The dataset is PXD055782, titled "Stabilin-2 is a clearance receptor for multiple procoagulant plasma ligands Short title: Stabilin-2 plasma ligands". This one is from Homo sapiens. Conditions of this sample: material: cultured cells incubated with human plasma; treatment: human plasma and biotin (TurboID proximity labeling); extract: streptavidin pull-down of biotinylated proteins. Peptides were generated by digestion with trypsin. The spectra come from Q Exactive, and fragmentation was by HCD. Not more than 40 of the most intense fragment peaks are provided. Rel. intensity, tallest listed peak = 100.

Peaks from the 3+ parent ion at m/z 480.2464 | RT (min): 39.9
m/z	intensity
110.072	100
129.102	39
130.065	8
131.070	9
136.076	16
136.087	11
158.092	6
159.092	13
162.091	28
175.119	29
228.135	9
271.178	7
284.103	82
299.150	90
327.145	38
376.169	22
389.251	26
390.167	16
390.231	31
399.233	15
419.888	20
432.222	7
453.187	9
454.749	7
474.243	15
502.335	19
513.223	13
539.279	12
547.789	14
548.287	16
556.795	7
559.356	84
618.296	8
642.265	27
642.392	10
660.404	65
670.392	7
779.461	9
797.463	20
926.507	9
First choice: [Delta:H(2)C(2)]-YHWEHTGLTLR
Conf.: very likely
Could also be: none
Monoisotopic mass: 1437.7153 Da
Precursor error: +1.4 ppm
Marked peaks: y1 at 175.119, y3 at 389.251, y4 at 502.335, y5 at 559.356, y6 at 660.404, y7 at 797.463, y7^2 at 399.233, y8 at 926.507, y9^2 at 556.795, b2 at 327.145, b3 at 513.223, b4 at 642.265, b5^2 at 390.167, y1-NH3 at 158.092, y2-NH3 at 271.178, y6-H2O at 642.392, y7-H2O^2 at 390.231, y8-H2O^2 at 454.749, y9-H2O^2 at 547.789, y9-NH3^2 at 548.287, a1 at 162.091, a2 at 299.150, p-H2O^3 at 474.243, internal HWE at 453.187, imm(H) at 110.072, imm(Y) at 136.076, imm(W) at 159.092